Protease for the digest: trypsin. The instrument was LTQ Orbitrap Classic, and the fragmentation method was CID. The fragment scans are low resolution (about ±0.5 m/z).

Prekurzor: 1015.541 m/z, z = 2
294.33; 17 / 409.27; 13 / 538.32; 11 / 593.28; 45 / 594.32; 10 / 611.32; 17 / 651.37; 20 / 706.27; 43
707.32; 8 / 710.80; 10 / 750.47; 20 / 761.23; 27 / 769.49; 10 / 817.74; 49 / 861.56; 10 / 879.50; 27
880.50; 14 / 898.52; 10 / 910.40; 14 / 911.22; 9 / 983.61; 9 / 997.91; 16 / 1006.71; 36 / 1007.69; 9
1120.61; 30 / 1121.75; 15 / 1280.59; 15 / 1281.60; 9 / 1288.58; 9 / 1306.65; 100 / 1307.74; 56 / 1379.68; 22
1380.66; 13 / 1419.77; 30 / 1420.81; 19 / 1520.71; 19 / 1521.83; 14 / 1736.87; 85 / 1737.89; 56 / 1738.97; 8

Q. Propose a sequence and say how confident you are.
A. [Gln->pyro-Glu]-QVGELTIGELKEVLEDFK [confident]

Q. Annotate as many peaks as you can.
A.
y2 294.33
y3 409.27
y4 538.32
b6-H2O 593.28
b6 611.32
y5 651.37
b7-H2O 706.27
y6 750.47
y13^2+ 761.23
y14^2+ 817.74
y7 879.50
y7 isotope 880.50
b9 910.40
b9 isotope 911.22
precursor-H2O^2+ 1006.71
y9 1120.61
y9 isotope 1121.75
b12 1280.59
b12 isotope 1281.60
y11-H2O 1288.58
y11 1306.65
y11 isotope 1307.74
b13 1379.68
b13 isotope 1380.66
y12 1419.77
y12 isotope 1420.81
y13 1520.71
y13 isotope 1521.83
b16 1736.87
b16 isotope 1737.89

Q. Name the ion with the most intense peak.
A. The peak at m/z 1306.65 is y11: the last 11 residues (GELKEVLEDFK), charge 1+.

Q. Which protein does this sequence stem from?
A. Thioredoxin family protein (KHY35_02065, A0A943HN19), residues 81 to 98; number of other genes with the same peptide: 2.

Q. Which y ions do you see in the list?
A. y2, y3, y4, y5, y6, y7, y9, y11, y12, y13 and y14.